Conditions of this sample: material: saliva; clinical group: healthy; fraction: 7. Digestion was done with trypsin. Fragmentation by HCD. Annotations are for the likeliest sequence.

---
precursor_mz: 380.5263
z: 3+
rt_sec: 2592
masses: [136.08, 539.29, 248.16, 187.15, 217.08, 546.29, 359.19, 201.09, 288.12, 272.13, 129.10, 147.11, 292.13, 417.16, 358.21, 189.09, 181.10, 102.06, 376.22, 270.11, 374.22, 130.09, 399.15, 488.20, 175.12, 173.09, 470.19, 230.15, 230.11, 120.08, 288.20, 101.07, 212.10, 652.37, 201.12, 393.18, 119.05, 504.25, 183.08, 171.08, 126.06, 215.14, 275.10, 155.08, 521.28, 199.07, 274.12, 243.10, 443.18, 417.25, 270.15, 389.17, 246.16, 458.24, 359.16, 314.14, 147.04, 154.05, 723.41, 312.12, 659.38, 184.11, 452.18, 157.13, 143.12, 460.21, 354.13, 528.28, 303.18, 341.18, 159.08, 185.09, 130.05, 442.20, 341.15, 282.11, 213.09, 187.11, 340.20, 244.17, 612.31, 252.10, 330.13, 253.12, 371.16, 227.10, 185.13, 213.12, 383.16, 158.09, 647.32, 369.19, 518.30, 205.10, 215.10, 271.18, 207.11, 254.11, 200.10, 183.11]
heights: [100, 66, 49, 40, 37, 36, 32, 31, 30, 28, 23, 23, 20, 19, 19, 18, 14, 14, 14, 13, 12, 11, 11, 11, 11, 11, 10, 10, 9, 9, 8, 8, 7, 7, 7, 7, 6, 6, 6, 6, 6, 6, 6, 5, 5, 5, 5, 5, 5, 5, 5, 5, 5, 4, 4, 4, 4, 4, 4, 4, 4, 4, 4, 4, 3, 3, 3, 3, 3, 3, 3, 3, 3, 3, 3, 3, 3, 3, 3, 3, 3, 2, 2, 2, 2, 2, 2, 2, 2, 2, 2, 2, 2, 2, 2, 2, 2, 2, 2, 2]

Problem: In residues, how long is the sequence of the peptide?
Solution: The peptide has 10 residues.

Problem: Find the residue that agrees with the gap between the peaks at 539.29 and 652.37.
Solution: Spacing 113.08 -> leucine or isoleucine (L/I), residue mass 113.08.

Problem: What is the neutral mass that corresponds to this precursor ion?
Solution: 1138.557 Da [(m/z − 1.00728) × 3].

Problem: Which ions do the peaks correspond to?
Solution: 136.08: immonium Y; 539.29: y4; 248.16: y2; 217.08: b2; 359.19: y3-NH3; 201.09: int EA; 288.12: b3; 272.13: int AEA; 129.10: y1-H2O; 147.11: y1; 292.13: int YQ; 417.16: b4; 358.21: y3-H2O; 189.09: a2; 102.06: immonium E; 376.22: y3; 270.11: b3-H2O; 130.09: y1-NH3; 399.15: b4-H2O; 488.20: b5; 173.09: int EA-CO; 470.19: b5-H2O; 230.15: y2-H2O; 230.11: int QT; 101.07: immonium Q; 212.10: int QT-H2O; 652.37: y5; 393.18: int YQT; 183.08: int EA-H2O; 521.28: y4-H2O; 199.07: b2-H2O; 270.15: y4^2; 389.17: a4; 723.41: y6; 312.12: int EAE-H2O; 157.13: int AL-CO; 460.21: a5; 330.13: int EAE; 185.13: int AL; 254.11: int AEA-H2O

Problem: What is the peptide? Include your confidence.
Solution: SEAEALYQTK
Certainty: secure
Alternatives: -

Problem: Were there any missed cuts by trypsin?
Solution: Missed cleavages: none.

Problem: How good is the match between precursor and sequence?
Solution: Using the theoretical m/z of 380.5241, one obtains an error of +5.7 ppm.